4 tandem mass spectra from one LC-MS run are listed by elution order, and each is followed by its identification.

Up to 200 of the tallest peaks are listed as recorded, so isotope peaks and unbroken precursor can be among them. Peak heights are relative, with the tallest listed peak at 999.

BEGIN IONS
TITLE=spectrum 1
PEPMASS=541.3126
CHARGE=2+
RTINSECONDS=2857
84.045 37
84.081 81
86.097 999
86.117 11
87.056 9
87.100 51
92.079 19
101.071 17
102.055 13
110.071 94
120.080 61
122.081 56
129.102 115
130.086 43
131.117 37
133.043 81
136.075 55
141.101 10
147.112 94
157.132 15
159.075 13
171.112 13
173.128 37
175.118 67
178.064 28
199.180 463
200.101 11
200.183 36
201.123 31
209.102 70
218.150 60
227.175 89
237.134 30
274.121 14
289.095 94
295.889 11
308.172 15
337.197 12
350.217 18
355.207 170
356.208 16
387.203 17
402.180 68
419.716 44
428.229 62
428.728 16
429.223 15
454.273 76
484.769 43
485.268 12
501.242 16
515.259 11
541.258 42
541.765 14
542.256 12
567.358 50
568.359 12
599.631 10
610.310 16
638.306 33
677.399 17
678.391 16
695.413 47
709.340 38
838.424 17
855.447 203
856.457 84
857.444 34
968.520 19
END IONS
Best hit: IIC(cam)QIVHAK
Chance of being right: 0.99
Elemental formula: C48H84N14O12S; Theoretical neutral mass: 1080.6114 Da; Matched intensity: 84%
Labelled peaks: 84.045 (Imm-Q-NH3), 84.081 (Imm-K-NH3), 86.097 (Imm-L/I), 87.100 (Imm-L/I isotope), 101.071 (Imm-Q), 110.071 (Imm-H), 129.102 (y(1)-H2O), 130.086 (y(1)-NH3), 133.043 (Imm-C(cam)), 147.112 (y(1)), 199.180 (a(2)), 200.183 (a(2) isotope), 201.123 (y(2)-NH3), 209.102 (internal HA), 218.150 (y(2)), 227.175 (b(2)), 237.134 (internal VH), 274.121 (internal IC(cam)), 289.095 (internal C(cam)Q), 308.172 (internal VHA), 337.197 (y(3)-H2O), 350.217 (internal IVH), 355.207 (y(3)), 356.208 (y(3) isotope), 387.203 (b(3)), 402.180 (internal IC(cam)Q), 419.716 (y(7)-NH3++), 428.229 (y(7)++), 428.728 (y(7)++ isotope), 454.273 (y(4)), 484.769 (y(8)++), 485.268 (y(8)++ isotope), 501.242 (internal C(cam)QIV), 515.259 (b(4)), 567.358 (y(5)), 568.359 (y(5) isotope), 678.391 (y(6)-NH3), 695.413 (y(6)), 838.424 (y(7)-NH3), 855.447 (y(7)), 856.457 (y(7) isotope), 968.520 (y(8))

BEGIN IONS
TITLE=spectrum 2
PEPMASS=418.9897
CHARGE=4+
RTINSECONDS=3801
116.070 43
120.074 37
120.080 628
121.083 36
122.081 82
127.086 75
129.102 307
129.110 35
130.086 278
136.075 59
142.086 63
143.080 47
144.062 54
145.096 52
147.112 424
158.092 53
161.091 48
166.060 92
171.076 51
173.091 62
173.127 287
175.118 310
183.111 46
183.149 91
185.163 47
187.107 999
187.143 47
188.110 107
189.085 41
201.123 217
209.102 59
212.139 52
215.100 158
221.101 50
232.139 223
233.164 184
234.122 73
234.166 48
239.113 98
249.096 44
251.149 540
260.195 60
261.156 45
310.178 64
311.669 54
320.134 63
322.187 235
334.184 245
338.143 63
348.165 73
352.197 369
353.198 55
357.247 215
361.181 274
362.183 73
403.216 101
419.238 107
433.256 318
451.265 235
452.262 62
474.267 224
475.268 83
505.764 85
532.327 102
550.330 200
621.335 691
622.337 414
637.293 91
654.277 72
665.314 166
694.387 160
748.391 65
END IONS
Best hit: IHTVVISTQHAEPLK
Chance of being right: 0.99
Elemental formula: C75H125N21O22; Theoretical neutral mass: 1671.9308 Da; Matched intensity: 34%
Labelled peaks: 129.102 (y(1)-H2O), 130.086 (y(1)-NH3), 147.112 (y(1)), 251.149 (b(2)), 260.195 (y(2)), 320.134 (internal HAE-H2O), 334.184 (b(3)-H2O), 338.143 (internal HAE), 352.197 (b(3)), 353.198 (b(3) isotope), 357.247 (y(3)), 403.216 (y(7)-NH3++), 433.256 (b(4)-H2O), 451.265 (b(4)), 505.764 (y(9)++), 532.327 (b(5)-H2O), 550.330 (b(5)), 694.387 (y(6))

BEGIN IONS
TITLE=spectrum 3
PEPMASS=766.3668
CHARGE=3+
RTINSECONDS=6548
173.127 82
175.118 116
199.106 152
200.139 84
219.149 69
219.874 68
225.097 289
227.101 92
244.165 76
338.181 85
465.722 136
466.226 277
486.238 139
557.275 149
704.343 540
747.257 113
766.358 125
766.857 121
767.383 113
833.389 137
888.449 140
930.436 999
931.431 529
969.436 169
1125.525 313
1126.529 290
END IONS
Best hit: FVENHLNDVGLEPEFASHSR
Chance of being right: 0.90
Elemental formula: C101H149N29O33; Theoretical neutral mass: 2296.0873 Da; Matched intensity: 76%
Labelled peaks: 175.118 (y(1)), 199.106 (internal EP-CO), 219.149 (a(2)), 225.097 (internal SH), 227.101 (internal EP), 465.722 (y(8)++), 486.238 (y(4)), 557.275 (y(5)), 704.343 (y(6)), 833.389 (y(7)), 930.436 (y(8)), 931.431 (y(8) isotope), 969.436 (b(8)), 1125.525 (b(10)), 1126.529 (b(10) isotope)

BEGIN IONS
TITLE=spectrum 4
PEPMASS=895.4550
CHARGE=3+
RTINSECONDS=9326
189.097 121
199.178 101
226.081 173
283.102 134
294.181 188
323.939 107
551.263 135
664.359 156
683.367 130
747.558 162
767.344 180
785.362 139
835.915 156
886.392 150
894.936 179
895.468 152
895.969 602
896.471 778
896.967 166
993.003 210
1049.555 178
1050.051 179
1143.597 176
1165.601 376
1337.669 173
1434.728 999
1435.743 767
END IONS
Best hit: GNQSTVLGVAWHPTAPLVATSSTDFK
Chance of being right: 0.90
Elemental formula: C120H186N32O38; Theoretical neutral mass: 2683.3606 Da; Matched intensity: 51%
Labelled peaks: 283.102 (b(3)-NH3), 294.181 (y(2)), 767.344 (y(7)-H2O), 785.362 (y(7)), 993.003 (y(19)++), 1049.555 (y(20)++), 1050.051 (y(20)++ isotope), 1165.601 (y(11)), 1337.669 (y(13)), 1434.728 (y(14)), 1435.743 (y(14) isotope)

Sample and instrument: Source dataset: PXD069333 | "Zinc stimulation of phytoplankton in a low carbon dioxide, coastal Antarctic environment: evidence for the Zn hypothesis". Experimental condition: organism: marine phytoplankton community (marine metagenome); material: seawater particulate biomass on GFF filter; setting: coastal Antarctic surface ocean, shipboard incubation. Digestion protease: trypsin. The experiment used Orbitrap Fusion as its mass spectrometer.